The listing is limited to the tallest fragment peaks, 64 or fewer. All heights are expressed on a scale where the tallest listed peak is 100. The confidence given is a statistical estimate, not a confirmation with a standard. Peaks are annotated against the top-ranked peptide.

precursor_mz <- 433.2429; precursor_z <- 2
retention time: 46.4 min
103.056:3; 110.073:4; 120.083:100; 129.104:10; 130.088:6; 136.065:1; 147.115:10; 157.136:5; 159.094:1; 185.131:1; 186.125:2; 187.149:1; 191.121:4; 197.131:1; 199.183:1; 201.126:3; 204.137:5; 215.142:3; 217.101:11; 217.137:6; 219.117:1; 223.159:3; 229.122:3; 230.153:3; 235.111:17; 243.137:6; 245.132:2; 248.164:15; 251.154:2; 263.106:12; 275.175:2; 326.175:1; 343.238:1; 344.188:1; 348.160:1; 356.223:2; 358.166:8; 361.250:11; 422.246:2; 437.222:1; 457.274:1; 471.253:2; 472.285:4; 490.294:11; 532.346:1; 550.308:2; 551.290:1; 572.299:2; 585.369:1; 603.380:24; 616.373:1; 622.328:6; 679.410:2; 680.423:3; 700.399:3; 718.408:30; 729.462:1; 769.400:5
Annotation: y1 (147.115); y2 (248.164); y3 (361.250); y4 (490.294); y5 (603.380); y6 (718.408); b2 (263.106); y1-H2O (129.104); y1-NH3 (130.088); y2-H2O (230.153); y3-H2O (343.238); y4-H2O (472.285); y5-H2O (585.369); y6-H2O (700.399); a2 (235.111); internal-LT-CO (187.149); internal-LT-H2O (197.131); internal-DI-CO (201.126); internal-LT (215.142); internal-DI (229.122); internal-IE (243.137); internal-ELT-H2O (326.175); internal-ELT (344.188); internal-IEL (356.223); internal-DIE (358.166); internal-IELT (457.274); internal-DIEL (471.253); imm(F) (120.083)
Call: FDIELTK, secure
PTMs: none
Formula: C40H64N8O13
Share of listed intensity explained: 78%
Cleavages seen: 6 of 6
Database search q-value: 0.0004
Protein's organism: Brochothrix thermosphacta
Neutral mass: 864.471 Da
Order not shown by the fragments: none

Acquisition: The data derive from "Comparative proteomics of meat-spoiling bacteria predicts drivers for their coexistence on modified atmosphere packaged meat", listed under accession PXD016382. Recorded for this sample: material: bacterial cells; medium: meat simulation medium; time: exponential growth phase. Digestion enzyme: trypsin. Tandem mass spectra were obtained on Q Exactive HF-X by means of HCD fragmentation.